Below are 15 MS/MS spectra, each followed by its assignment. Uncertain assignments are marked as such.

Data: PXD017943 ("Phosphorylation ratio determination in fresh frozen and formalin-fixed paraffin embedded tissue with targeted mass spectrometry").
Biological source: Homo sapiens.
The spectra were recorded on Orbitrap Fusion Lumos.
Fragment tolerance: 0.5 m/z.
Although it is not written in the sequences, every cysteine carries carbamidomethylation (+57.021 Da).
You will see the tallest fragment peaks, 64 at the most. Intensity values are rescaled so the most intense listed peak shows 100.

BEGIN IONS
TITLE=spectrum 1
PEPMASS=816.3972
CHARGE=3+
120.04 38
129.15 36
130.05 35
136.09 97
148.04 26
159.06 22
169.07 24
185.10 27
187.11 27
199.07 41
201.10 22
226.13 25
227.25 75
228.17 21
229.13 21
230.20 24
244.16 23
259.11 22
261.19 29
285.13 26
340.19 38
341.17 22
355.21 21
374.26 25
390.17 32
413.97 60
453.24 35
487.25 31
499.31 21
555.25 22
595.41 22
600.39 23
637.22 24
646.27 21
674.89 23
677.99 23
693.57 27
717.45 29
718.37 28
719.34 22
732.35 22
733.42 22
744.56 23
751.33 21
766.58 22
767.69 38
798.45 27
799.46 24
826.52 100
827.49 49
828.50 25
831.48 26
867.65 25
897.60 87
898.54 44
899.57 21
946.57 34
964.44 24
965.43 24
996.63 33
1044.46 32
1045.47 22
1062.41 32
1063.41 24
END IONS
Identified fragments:
y2 261.19
y3 374.26
y4 487.25
y5 600.39
y7 826.52
y7^2+ 413.97
y8 897.60
y9 996.63
y12^2+ 693.57
b2 230.20
b8 1062.41
y1-H2O 129.15
b4-H3PO4 499.31
b5-H3PO4 646.27
b8-H3PO4 964.44
b8-H2O 1044.46
b11-H2O^2+ 717.45
y2-NH3 or y4^2+ 244.16
Imm-F 120.04
Imm-Y 136.09
Imm-W 159.06
y7 M+1 827.49
y8 M+1 898.54
b8-H2O M+1 1045.47
b8 M+1 1063.41
Ranked matches:
#1 KTWT(+79.97)FCGTPEYVAPEIILNK, tentative
#2 KTWTFCGT(+79.97)PEYVAPEIILNK, speculative
#3 KT(+79.97)WTFCGTPEYVAPEIILNK, speculative

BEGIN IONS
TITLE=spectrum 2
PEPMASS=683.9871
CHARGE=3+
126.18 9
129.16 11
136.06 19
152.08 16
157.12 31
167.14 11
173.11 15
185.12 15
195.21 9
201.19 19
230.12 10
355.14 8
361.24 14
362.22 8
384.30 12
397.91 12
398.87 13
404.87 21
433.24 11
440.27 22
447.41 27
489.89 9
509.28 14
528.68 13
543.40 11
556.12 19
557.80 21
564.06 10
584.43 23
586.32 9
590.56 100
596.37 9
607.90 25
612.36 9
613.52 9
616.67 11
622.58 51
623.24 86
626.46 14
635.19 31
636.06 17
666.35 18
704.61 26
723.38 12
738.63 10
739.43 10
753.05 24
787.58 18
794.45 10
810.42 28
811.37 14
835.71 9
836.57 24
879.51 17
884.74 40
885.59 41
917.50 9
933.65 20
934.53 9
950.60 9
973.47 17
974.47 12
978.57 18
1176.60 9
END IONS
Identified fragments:
y4 509.28
y6 723.38
y7 810.42
y8 973.47
y9^2+ 556.12
y10^2+ 612.36
y12^2+ 704.61
y14^2+ 836.57
y15^3+ 590.56
y16^2+ 933.65
b2 185.12
b2-H2O 167.14
b4-H2O 361.24
a2 or y1-H2O 157.12
y5 or y16^3+ 622.58
y14-H3PO4^2+ or y13^2+ 787.58
y15^2+ or y16-H3PO4^2+ 884.74
Imm-Y 136.06
y7 M+1 811.37
y8 M+1 974.47
Ranked matches:
#1 ALPPPS(+79.97)PSLHYSTLSCSR, good
#2 ALPPPSPS(+79.97)LHYSTLSCSR, speculative
Modifications: phosphorylation on S6; Chemical formula: C86H137N24O30PS; Calculated monoisotopic mass: 2048.9391 Da

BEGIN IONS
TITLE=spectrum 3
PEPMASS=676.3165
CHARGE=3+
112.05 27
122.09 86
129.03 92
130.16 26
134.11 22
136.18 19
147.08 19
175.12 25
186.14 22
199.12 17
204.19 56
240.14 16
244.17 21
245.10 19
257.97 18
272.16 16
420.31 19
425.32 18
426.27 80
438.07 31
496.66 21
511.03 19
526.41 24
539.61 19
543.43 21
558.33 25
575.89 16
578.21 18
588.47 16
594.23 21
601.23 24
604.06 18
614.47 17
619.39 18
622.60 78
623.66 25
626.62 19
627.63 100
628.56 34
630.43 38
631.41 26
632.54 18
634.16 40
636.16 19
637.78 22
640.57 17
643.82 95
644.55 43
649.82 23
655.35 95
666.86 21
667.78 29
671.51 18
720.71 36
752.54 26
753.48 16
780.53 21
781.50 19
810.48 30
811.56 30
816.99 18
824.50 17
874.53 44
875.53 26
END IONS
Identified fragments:
y1 147.08
y2 204.19
y4 420.31
y6 630.43
y8 874.53
y8^2+ 438.07
y14^2+ 752.54
b2 244.17
y2-H2O 186.14
b4-H3PO4 426.27
b8-H3PO4 780.53
parent-H3PO4^3+ 643.82
y8 M+1 875.53
Ranked matches:
#1 SRLS(+79.97)PAGEM(+15.99)KPM(+15.99)PLSEGK, good
#2 S(+79.97)RLSPAGEM(+15.99)KPM(+15.99)PLSEGK, speculative
Modifications: phosphorylation on S4, oxidation on M9 and oxidation on M12; Chemical formula: C81H140N23O31PS2; Calculated monoisotopic mass: 2025.9265 Da

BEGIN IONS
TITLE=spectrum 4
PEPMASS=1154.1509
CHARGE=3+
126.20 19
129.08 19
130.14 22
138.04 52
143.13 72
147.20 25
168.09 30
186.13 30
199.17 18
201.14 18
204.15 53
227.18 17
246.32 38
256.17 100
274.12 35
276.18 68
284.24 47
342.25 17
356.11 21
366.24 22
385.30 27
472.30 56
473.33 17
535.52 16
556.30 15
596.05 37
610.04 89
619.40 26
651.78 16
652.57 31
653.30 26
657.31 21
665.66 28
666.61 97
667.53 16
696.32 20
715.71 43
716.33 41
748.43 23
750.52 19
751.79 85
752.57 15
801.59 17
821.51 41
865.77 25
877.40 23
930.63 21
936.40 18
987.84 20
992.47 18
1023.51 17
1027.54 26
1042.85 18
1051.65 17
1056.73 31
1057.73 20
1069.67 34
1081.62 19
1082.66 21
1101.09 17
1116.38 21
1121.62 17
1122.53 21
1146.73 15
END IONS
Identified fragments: no ion series assigned
Ranked matches: no peptide assigned

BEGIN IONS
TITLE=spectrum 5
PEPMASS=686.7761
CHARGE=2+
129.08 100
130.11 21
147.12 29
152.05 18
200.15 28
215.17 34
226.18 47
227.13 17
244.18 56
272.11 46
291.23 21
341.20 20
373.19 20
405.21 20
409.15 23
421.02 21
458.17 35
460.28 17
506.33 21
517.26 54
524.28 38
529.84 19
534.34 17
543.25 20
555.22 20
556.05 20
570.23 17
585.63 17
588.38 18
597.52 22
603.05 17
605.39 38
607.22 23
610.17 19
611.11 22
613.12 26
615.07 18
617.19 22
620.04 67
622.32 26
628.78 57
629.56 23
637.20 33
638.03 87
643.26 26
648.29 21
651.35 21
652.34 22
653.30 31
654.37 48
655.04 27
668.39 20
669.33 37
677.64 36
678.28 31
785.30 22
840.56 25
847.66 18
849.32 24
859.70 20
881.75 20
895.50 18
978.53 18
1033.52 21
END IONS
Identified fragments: no ion series assigned
Ranked matches: no peptide assigned

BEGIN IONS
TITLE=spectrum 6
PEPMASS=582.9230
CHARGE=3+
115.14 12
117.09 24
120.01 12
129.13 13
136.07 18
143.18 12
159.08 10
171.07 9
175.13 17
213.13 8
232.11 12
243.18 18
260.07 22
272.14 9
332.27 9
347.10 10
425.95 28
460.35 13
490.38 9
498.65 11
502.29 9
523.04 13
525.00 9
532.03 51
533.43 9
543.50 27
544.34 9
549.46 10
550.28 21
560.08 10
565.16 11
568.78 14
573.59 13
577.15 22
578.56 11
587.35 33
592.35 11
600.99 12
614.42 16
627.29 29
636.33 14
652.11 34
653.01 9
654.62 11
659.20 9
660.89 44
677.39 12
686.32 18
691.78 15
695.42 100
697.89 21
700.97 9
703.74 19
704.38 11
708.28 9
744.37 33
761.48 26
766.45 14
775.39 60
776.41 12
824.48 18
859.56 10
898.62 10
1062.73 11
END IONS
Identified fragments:
y1 175.13
y4 460.35
y7 859.56
y8^2+ 498.65
y9^2+ 549.46
y11^2+ 636.33
y13^2+ 744.37
y14^2+ 824.48
b2 260.07
y6-H3PO4 614.42
y7-H3PO4 761.48
y11-H3PO4^2+ 587.35
y13-H3PO4^2+ 695.42
y14-H3PO4^2+ 775.39
a2 232.11
b3 or y3 347.10
b12-H3PO4^2+ or y12-H3PO4^2+ 652.11
b12-H2O^2+ or y12-H2O^2+ 691.78
y12^2+ or b12^2+ 700.97
parent-H2O^3+ 577.15
Imm-F 120.01
Ranked matches:
#1 VCSESSTHFAT(+79.97)LTAR, good
Modifications: phosphorylation on T11; Chemical formula: C69H112N21O28PS; Calculated monoisotopic mass: 1745.7444 Da

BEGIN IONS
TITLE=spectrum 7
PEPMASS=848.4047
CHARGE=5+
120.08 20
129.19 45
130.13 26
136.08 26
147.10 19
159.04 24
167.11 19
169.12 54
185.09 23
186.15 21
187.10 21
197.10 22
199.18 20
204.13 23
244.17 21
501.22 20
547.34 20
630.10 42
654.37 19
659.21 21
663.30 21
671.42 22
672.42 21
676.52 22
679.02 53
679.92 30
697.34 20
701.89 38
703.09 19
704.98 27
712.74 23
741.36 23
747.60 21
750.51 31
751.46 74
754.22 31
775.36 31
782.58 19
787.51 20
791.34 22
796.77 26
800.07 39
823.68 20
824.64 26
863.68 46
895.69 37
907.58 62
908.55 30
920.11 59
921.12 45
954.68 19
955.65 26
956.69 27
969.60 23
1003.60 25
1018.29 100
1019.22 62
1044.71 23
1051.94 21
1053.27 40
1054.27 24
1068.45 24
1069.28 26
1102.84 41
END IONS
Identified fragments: no ion series assigned
Ranked matches: no confident match

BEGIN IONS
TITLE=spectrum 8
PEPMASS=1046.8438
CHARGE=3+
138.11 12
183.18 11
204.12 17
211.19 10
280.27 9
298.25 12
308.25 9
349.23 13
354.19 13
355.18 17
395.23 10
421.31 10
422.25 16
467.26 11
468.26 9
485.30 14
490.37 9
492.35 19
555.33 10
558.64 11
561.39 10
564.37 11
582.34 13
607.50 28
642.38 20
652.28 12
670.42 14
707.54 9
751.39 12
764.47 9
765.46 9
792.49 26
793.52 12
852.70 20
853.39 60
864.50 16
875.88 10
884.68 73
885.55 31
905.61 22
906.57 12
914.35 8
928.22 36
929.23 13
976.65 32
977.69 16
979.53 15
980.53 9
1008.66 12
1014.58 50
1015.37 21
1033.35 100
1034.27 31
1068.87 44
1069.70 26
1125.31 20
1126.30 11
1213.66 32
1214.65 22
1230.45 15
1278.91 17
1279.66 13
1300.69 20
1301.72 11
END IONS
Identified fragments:
y3 422.25
y6 751.39
y7 864.50
y8 979.53
y8^2+ 490.37
y10 1213.66
y10^2+ 607.50
y11 1300.69
y12^2+ 707.54
y16^2+ 884.68
y17^2+ 928.22
y19^2+ 1033.35
y20^2+ 1068.87
y21^2+ 1125.31
y23^2+ 1230.45
y24^2+ 1278.91
b6-H3PO4 485.30
b7-H3PO4 582.34
b9-H3PO4 792.49
b10-H3PO4 905.61
b11-H3PO4 976.65
a7 652.28
parent-H3PO4^3+ 1014.58
b9-H3PO4 M+1 793.52
b10-H3PO4 M+1 906.57
b11-H3PO4 M+1 977.69
y8 M+1 980.53
y10 M+1 1214.65
y11 M+1 1301.72
Ranked matches:
#1 ASGSLS(+79.97)PPILAPLSPGAEISPHDLSLESCR, fair
#2 ASGS(+79.97)LSPPILAPLSPGAEISPHDLSLESCR, speculative
#3 AS(+79.97)GSLSPPILAPLSPGAEISPHDLSLESCR, speculative

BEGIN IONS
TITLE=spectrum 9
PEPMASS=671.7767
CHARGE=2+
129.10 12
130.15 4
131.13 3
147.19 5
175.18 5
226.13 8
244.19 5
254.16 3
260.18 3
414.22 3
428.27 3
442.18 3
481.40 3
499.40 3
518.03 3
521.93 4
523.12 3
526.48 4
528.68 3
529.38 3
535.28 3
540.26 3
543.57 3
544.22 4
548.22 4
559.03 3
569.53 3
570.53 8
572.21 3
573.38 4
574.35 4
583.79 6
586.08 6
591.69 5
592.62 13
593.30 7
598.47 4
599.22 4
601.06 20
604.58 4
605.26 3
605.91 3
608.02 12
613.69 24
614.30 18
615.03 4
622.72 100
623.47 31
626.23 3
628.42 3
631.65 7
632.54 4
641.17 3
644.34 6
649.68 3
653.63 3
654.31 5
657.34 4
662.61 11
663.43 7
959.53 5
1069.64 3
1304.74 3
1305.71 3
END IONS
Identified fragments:
y1 147.19
y2 260.18
y10^2+ 548.22
y11^2+ 628.42
b4 442.18
y1-H2O 129.10
a4 414.22
parent-H3PO4^2+ 622.72
parent-H2O^2+ 662.61
Ranked matches:
#1 SCGHQTSAS(+79.97)SLK, speculative
#2 SCGHQTSASS(+79.97)LK, speculative
#3 SCGHQTS(+79.97)ASSLK, speculative
#4 SCGHQT(+79.97)SASSLK, speculative

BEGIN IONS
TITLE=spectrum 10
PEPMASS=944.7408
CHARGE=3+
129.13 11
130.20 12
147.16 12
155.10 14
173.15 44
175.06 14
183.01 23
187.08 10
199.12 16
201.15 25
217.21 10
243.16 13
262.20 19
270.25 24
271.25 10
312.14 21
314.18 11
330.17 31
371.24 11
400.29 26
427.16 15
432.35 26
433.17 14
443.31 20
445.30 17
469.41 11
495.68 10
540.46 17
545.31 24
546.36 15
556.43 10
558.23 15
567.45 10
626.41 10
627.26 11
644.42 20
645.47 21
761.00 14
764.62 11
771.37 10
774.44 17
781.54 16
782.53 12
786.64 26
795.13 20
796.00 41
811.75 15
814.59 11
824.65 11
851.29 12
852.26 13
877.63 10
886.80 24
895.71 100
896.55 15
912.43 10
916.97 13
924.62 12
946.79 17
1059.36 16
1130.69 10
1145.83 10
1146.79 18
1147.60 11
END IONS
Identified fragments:
y1 175.06
y3 400.29
y4 567.45
y7 912.43
y14^2+ 796.00
b2 201.15
b3 330.17
b4 443.31
b5 558.23
b6 645.47
b7 774.44
y11-H3PO4 1130.69
y17-H3PO4^2+ 924.62
y21-H3PO4^2+ 1146.79
a2 173.15
Ranked matches:
#1 EAELDSELIIESCDASSASEES(+79.97)PKR, firm
Modifications: phosphorylation on S22; Chemical formula: C111H183N30O52PS; Calculated monoisotopic mass: 2831.2056 Da

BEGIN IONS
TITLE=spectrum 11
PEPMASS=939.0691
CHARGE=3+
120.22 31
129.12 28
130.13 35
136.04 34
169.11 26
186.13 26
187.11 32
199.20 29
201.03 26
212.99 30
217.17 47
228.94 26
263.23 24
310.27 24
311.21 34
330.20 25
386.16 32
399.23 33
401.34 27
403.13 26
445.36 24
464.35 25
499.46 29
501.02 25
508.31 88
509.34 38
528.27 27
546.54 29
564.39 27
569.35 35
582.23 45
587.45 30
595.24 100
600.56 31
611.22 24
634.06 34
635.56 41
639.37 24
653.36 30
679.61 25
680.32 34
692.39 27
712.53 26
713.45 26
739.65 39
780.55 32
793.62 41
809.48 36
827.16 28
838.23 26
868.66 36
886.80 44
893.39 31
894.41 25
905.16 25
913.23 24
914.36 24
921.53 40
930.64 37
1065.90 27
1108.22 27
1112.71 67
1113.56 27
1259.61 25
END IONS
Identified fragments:
y2 310.27
y4 508.31
y5 595.24
y7 868.66
y9 1112.71
y10 1259.61
y1-H2O 129.12
b4-H3PO4 386.16
b6-H2O 680.32
y8^2+ or b5-H3PO4 499.46
Imm-F 120.22
Imm-Y 136.04
y4 M+1 509.34
y9 M+1 1113.56
Ranked matches:
#1 S(+79.97)NSDITISELDVDSFDECISPTYK, tentative
#2 SNS(+79.97)DITISELDVDSFDECISPTYK, speculative
#3 SNSDIT(+79.97)ISELDVDSFDECISPTYK, speculative

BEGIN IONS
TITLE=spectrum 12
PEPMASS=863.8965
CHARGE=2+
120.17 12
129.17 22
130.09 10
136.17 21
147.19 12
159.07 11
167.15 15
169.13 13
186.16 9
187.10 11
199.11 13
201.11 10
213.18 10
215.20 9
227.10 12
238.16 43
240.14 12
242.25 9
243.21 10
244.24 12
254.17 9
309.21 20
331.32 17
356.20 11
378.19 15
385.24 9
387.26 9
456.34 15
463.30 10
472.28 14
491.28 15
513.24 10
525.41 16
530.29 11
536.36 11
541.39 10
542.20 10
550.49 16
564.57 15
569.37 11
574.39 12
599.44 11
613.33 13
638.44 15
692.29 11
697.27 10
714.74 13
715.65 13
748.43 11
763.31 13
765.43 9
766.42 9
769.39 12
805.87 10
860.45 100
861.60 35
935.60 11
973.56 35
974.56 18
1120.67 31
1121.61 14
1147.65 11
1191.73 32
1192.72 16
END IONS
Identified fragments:
y1 147.19
y3 331.32
y6 692.29
y7 763.31
y8 860.45
y9 973.56
y10 1120.67
y11 1191.73
b2 201.11
b5 536.36
y1-H2O 129.17
Imm-F 120.17
y8 M+1 861.60
y9 M+1 974.56
y10 M+1 1121.61
y11 M+1 1192.72
Ranked matches:
#1 LSS(+79.97)PAAFLPACNSPSK, firm
Modifications: phosphorylation on S3; Chemical formula: C72H116N19O26PS; Calculated monoisotopic mass: 1725.7797 Da

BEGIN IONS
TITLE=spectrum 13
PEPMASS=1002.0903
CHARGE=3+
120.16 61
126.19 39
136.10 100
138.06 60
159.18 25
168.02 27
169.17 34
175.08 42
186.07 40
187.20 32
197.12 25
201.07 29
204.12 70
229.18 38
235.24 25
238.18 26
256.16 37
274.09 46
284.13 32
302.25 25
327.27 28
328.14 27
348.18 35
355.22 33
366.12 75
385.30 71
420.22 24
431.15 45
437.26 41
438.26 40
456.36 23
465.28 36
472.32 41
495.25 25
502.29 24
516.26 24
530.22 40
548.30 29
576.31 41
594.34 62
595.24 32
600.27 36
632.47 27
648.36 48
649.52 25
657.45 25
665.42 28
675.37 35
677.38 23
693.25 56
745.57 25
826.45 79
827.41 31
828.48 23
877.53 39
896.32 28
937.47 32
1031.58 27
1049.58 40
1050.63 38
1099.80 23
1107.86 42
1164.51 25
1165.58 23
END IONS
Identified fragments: no ion series assigned
Ranked matches: none found

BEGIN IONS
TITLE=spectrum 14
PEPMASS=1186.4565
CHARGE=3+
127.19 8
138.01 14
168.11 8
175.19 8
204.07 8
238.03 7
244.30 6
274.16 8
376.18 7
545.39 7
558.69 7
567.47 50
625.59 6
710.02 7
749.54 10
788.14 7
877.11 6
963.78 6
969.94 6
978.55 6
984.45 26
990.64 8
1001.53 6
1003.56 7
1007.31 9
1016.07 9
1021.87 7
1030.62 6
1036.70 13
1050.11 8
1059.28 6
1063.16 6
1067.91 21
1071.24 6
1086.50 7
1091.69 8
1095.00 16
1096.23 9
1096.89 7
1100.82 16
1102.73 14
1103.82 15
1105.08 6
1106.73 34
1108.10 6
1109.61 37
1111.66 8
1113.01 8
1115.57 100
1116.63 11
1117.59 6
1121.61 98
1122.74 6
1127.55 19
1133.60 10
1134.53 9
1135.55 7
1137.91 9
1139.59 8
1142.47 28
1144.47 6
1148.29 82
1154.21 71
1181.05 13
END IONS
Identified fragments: no ion series assigned
Ranked matches: no reliable match

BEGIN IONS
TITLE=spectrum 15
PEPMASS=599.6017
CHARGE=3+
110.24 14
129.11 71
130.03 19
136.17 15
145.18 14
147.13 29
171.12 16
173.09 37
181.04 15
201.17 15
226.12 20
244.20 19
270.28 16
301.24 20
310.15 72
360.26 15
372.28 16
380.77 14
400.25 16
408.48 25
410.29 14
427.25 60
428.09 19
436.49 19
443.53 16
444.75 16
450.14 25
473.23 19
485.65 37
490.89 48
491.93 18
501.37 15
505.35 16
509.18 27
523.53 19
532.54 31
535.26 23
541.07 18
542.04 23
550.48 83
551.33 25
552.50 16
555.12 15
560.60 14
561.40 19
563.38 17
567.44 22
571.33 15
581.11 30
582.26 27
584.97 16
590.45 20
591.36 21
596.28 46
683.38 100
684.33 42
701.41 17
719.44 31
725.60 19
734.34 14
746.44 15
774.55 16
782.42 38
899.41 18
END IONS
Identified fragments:
y1 147.13
y4 509.18
y5 596.28
y6 683.38
y7 782.42
y9^2+ 490.89
y13^2+ 725.60
b5 563.38
y1-H2O 129.11
b7-H3PO4 719.44
b7-H3PO4^2+ 360.26
Imm-H 110.24
y6 M+1 684.33
Ranked matches:
#1 LPHSQSS(+79.97)PTVSSTCTK, tentative
#2 LPHSQS(+79.97)SPTVSSTCTK, speculative
#3 LPHS(+79.97)QSSPTVSSTCTK, speculative